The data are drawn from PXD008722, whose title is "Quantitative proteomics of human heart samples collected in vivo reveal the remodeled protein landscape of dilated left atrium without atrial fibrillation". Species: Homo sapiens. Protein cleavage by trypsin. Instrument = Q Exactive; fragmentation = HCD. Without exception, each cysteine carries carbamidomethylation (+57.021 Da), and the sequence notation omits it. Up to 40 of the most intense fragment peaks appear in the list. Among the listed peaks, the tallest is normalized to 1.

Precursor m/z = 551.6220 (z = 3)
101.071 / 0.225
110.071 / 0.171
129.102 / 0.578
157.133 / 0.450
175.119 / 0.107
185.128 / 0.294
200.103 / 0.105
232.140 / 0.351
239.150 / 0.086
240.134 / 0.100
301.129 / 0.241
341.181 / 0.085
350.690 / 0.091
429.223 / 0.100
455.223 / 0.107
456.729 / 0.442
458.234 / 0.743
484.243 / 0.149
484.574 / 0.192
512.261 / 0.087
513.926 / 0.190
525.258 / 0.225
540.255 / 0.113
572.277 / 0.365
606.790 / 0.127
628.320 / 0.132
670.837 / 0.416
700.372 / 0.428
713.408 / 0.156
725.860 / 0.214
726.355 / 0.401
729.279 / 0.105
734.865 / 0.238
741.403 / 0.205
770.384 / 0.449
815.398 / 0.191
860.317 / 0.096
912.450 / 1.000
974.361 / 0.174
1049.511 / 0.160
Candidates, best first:
- LAQKYHPDKNPEGR: 99%
PTMs: none
Mass error: +0.7 ppm
Explained intensity: 82%
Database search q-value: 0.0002
Source protein: DnaJ homolog subfamily C member 13 (DNAJC13, O75165)
Position in protein: 1327-1340
Taxon: Homo sapiens
Observed mass: 1651.844 Da
Order not shown by the fragments: P11-E12
Peak assignments: 912.450 y8+, 458.234 y4+, 157.133 a2+, 770.384 y13++, 456.729 y8++, 700.372 y6+, 670.837 y11++, 726.355 y12-NH3++, 572.277 y5+, 232.140 y2+, 185.128 b2+, 301.129 internal-YH, 734.865 y12++, 101.071 immonium Q, 525.258 y9++, 725.860 y12-H2O++, 741.403 b6+, 815.398 y7+, 513.926 y13+++, 110.071 immonium H, 1049.511 y9+, 713.408 a6+, 606.790 y10++, 175.119 y1+, 455.223 internal-PDKN, 200.103 internal-AQ, 429.223 internal-KYH, 350.690 y6++, 341.181 internal-PDK